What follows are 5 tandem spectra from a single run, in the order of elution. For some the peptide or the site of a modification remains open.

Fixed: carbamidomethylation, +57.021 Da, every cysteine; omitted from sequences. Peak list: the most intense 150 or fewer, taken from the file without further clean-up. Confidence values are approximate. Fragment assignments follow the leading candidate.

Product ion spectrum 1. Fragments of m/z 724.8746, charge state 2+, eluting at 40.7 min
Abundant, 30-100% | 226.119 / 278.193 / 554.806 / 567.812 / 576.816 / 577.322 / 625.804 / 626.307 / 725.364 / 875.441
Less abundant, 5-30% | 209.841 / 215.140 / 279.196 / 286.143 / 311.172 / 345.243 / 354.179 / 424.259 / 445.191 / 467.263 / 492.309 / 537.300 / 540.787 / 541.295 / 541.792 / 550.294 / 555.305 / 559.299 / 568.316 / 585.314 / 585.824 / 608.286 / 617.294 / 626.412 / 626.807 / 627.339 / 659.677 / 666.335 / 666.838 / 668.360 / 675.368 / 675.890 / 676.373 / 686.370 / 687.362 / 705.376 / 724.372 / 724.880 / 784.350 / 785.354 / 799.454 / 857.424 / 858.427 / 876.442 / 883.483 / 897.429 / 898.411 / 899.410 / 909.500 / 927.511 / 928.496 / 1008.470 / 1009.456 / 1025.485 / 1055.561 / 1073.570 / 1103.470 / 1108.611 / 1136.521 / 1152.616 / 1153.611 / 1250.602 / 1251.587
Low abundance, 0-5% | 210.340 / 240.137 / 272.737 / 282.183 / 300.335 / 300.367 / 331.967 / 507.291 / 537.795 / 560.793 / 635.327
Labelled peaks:
int(IT) 215.140
int(PQ) 226.119
y2 278.193
y2 M+1 279.196
int(PQQ) 354.179
b4 424.259
y3 445.191
int(PQQI) 467.263
y10-H3PO4++ 576.816
y10-H3PO4++ M+1 577.322
y5-H3PO4 585.314
b11-H3PO4++ 585.824
y10-NH3++ 617.294
y10++ 625.804
y10++ M+1 626.307
y10++ M+2 626.807
y11-H2O++ 666.335
y11-H2O++ M+1 666.838
precursor-H3PO4++ 675.890
y6-H3PO4 686.370
y6 784.350
y6 M+1 785.354
y7-H3PO4 799.454
y7 897.429
y8-H3PO4 927.511
y8-NH3 1008.470
y8 1025.485
y9-H3PO4 1055.561
b10-H3PO4 1073.570
y9-NH3 1136.521
y10-H3PO4 1152.616
y10-H3PO4 M+1 1153.611
y10 1250.602
b11-NH3 1251.587
Best candidate: VVPQQITHTS(+79.97)PR(+6.02)
Conf.: 0.98
Modifications: phosphorylation on S10 and a heavy SILAC label on R12
Theoretical neutral mass: 1447.7280 Da
Share of listed intensity explained: 54%
Stretches of unproven order: P3-Q4, T7-T9, P11-R12

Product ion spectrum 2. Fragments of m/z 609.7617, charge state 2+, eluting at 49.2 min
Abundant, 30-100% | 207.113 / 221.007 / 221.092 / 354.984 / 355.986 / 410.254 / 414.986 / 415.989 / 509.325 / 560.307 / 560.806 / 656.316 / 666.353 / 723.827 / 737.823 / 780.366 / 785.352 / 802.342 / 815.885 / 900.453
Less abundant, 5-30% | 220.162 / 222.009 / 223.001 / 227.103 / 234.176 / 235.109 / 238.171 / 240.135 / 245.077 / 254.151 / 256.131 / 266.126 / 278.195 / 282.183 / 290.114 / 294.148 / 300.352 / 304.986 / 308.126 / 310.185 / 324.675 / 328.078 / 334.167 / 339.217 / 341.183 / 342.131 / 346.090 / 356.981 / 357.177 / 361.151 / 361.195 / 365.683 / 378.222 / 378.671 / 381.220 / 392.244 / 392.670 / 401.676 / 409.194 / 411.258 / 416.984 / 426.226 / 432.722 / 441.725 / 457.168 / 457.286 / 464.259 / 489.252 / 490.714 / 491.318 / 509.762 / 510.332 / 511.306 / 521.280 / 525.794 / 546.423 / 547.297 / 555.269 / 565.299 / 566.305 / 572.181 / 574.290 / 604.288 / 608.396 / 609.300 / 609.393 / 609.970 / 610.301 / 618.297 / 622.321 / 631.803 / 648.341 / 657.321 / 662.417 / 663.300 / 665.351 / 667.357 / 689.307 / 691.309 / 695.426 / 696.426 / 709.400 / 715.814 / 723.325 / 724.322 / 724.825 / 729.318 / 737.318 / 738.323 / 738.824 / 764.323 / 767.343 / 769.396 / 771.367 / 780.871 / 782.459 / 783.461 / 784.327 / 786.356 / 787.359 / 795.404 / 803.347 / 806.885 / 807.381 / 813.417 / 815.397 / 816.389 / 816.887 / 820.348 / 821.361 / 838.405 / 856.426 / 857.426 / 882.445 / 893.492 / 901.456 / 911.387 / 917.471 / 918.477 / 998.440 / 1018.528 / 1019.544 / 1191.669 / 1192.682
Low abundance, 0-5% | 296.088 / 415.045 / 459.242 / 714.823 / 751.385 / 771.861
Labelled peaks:
b2 221.092
b3-H2O 290.114
b3 308.126
y2 310.185
y3 381.220
y4-H3PO4 464.259
y8-H2O++ 490.714
y5-H3PO4 565.299
y5-H3PO4 M+1 566.305
y6-H3PO4 666.353
y6-H3PO4 M+1 667.357
y6 764.323
y7-H3PO4 813.417
y8-H3PO4 900.453
y8-H3PO4 M+1 901.456
y7 911.387
y8 998.440
Best candidate: GYSFTTT(+79.97)AER(+6.02)
Conf.: 0.45
Could also be: GYSFTT(+79.97)TAER(+6.02) (prob. 0.05)
Same sequence; the site is what is uncertain.

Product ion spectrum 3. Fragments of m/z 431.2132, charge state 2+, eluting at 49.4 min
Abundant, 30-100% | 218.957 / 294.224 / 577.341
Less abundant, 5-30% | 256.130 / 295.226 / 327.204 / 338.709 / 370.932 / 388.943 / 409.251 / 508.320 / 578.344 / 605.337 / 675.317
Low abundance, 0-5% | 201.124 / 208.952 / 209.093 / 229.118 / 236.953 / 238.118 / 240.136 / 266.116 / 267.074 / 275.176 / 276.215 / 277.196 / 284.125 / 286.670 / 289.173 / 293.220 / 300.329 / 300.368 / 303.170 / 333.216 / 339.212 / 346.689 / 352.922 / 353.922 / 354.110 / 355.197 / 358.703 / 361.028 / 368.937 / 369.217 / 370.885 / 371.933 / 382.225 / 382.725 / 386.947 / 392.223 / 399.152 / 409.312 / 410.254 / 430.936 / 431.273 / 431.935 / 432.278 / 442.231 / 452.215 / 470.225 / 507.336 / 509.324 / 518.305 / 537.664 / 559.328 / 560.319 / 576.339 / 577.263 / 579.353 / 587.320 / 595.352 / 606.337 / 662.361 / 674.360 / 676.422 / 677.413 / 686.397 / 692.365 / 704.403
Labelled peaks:
int(DI-CO) 201.124
int(DI) 229.118
b3-H3PO4 256.130
int(VS(+79.97)) 267.074
y2-H2O 276.215
y2-NH3 277.196
y5-H3PO4++ 289.173
y2 294.224
y2 M+1 295.226
y6-H3PO4++ 338.709
y6-H3PO4++ M+1 339.212
b3 354.110
b4-H3PO4 355.197
precursor-H3PO4++ 382.225
precursor-H3PO4++ M+1 382.725
y3-NH3 392.223
y3 409.251
y3 M+1 410.254
b5-H3PO4 470.225
y4 508.320
y4 M+1 509.324
y5-H3PO4 577.341
y5-H3PO4 M+1 578.344
y5-H3PO4 M+2 579.353
y5 675.317
Best candidate: SVS(+79.97)VDIR(+6.02)
Conf.: 0.98
Modifications: phosphorylation on S3 and a heavy SILAC label on R7
Theoretical neutral mass: 860.4100 Da
Share of listed intensity explained: 59%
Stretches of unproven order: S1-V2, I6-R7

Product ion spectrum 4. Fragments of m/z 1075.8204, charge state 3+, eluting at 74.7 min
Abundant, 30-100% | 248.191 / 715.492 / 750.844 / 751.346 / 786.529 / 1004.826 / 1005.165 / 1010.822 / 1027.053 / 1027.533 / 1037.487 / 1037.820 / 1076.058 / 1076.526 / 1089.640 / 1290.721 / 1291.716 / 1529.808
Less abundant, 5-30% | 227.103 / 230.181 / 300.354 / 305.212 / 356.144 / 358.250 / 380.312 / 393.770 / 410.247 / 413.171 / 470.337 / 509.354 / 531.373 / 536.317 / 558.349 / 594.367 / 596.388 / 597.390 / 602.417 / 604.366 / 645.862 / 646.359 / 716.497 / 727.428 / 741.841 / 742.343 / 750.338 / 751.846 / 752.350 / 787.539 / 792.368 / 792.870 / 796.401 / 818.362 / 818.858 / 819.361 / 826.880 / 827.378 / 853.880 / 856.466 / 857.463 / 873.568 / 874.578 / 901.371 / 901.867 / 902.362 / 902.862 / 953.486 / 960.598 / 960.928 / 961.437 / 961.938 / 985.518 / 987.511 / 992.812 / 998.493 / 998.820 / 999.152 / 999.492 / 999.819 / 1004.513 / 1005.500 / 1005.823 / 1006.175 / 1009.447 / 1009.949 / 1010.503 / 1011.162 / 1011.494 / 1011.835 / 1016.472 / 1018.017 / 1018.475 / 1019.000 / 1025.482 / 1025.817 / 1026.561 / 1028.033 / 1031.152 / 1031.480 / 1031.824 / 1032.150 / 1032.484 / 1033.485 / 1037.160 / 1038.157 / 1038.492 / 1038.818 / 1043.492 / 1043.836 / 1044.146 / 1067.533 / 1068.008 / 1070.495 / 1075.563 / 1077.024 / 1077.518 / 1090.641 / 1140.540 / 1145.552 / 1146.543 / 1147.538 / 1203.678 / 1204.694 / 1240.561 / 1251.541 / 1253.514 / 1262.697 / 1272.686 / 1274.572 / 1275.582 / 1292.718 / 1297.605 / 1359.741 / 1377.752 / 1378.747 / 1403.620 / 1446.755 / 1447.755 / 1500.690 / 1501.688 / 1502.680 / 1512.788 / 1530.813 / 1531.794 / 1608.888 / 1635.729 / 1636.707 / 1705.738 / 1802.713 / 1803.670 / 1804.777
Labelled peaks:
int(PE) 227.103
y2-H2O 230.181
y2 248.191
int(PEE) 356.144
b7++ 358.250
y3 380.312
b8++ 393.770
y4 509.354
b5 531.373
b11-H2O++ 536.317
y5 596.388
y5 M+1 597.390
b6 602.417
b13++ 645.862
b13++ M+1 646.359
b7 715.492
b7 M+1 716.497
y6 727.428
y12-H2O++ 741.841
y12-H2O++ M+1 742.343
y12++ 750.844
y12++ M+1 751.346
y12++ M+2 751.846
y12++ M+3 752.350
b8 786.529
b8 M+1 787.539
y13-H3PO4++ 792.368
y13-H3PO4++ M+1 792.870
y7 856.466
y7 M+1 857.463
b9 873.568
b9 M+1 874.578
b10 960.598
y8 985.518
b11 1089.640
b11 M+1 1090.641
y9 1145.552
b12 1203.678
b13-H2O 1272.686
y10 1274.572
y10 M+1 1275.582
b13 1290.721
b13 M+1 1291.716
b13 M+2 1292.718
b14-H2O 1359.741
b14 1377.752
b14 M+1 1378.747
y11 1403.620
b15-H3PO4 1446.755
b15-H3PO4 M+1 1447.755
y12 1500.690
y12 M+1 1501.688
y12 M+2 1502.680
b17-H2O 1804.777
Best candidate: R(+6.02)LAALALASSENSSS(+79.97)T(+79.97)PEECEEMSEK(+4.03)PK(+4.03)
Conf.: 0.85
Could also be: R(+6.02)LAALALASSENSS(+79.97)ST(+79.97)PEECEEMSEK(+4.03)PK(+4.03) (prob. 0.10)
Same sequence; the site is what is uncertain.
Modifications: a heavy SILAC label on R1, phosphorylation on S15, phosphorylation on T16, a SILAC label on K26 and a SILAC label on K28
Theoretical neutral mass: 3224.4203 Da
Share of listed intensity explained: 39%
Stretches of unproven order: R1-L5, S15-T16, P27-K28

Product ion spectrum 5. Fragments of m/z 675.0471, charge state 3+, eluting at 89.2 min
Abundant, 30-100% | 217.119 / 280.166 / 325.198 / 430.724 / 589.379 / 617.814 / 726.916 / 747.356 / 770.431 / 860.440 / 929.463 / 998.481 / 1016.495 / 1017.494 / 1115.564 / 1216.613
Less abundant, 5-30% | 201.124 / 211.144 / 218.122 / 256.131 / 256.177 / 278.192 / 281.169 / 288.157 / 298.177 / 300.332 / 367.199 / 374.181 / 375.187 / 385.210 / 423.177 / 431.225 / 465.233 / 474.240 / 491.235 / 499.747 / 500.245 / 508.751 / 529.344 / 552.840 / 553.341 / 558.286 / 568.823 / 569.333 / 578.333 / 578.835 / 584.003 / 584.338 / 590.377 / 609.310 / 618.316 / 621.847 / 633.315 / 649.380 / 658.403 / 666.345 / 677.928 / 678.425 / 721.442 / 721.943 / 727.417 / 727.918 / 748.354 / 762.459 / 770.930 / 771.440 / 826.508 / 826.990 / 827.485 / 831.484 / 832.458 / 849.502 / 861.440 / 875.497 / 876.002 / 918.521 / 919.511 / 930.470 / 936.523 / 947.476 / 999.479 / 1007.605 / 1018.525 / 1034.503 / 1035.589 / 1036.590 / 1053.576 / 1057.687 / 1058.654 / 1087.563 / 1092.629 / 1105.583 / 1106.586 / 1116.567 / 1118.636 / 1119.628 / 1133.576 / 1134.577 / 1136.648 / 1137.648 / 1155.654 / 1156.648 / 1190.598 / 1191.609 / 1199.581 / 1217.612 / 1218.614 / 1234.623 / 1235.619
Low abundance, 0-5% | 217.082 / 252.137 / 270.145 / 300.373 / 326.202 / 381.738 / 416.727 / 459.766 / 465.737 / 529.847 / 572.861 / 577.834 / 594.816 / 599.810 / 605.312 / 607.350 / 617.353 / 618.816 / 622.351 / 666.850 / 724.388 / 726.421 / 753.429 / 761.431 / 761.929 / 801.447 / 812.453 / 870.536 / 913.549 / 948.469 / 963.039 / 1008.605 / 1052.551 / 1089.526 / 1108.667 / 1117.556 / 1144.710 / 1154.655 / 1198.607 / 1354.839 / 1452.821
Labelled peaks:
b3-H2O 256.131
y2 278.192
y10-H3PO4++ 529.344
y10-H3PO4++ M+1 529.847
y11-H3PO4++ 572.861
y10++ 578.333
y10++ M+1 578.835
y16+++ 584.003
y16+++ M+1 584.338
y5 589.379
y5 M+1 590.377
y11++ 621.847
y11++ M+1 622.351
y6-H3PO4 658.403
y13-H3PO4++ 677.928
y13-H3PO4++ M+1 678.425
y14-H3PO4++ 721.442
y14-H3PO4++ M+1 721.943
y13++ 726.916
y13++ M+1 727.417
y13++ M+2 727.918
y14-H2O++ 761.431
y14-H2O++ M+1 761.929
y14++ 770.431
y14++ M+1 770.930
y16-H3PO4++ 826.508
y16++ 875.497
y16++ M+1 876.002
y18-H3PO4++ 913.549
y10-H3PO4 1057.687
y11-H3PO4 1144.710
y10 1155.654
y10 M+1 1156.648
y13-H3PO4 1354.839
y13 1452.821
Best candidate: VSSPLSPLSPGIK(+4.03)S(+79.97)PTIPR(+6.02)
Conf.: 0.99
Modifications: a SILAC label on K13, phosphorylation on S14 and a heavy SILAC label on R19
Theoretical neutral mass: 2022.1160 Da
Share of listed intensity explained: 21%
Stretches of unproven order: V1-S3, P4-L5, P7-L8, P10-S14, P15-I17, P18-R19

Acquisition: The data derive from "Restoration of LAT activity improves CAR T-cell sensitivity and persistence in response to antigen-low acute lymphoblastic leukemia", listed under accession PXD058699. Sample organism: Homo sapiens. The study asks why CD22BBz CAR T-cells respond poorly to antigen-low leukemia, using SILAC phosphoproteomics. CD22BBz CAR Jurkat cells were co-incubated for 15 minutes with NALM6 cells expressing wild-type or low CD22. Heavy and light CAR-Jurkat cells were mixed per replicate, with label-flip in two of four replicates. Sample details: strain: Jurkat (CD22BBz CAR clone) co-incubated with NALM6; material: cells; time: 15 min co-incubation; extract: phosphopeptides (TiO2 and Fe-NTA enrichment); fraction: high pH fraction 11. Digestion was done with trypsin. MS instrument: Q Exactive HF-X | fragmentation: HCD.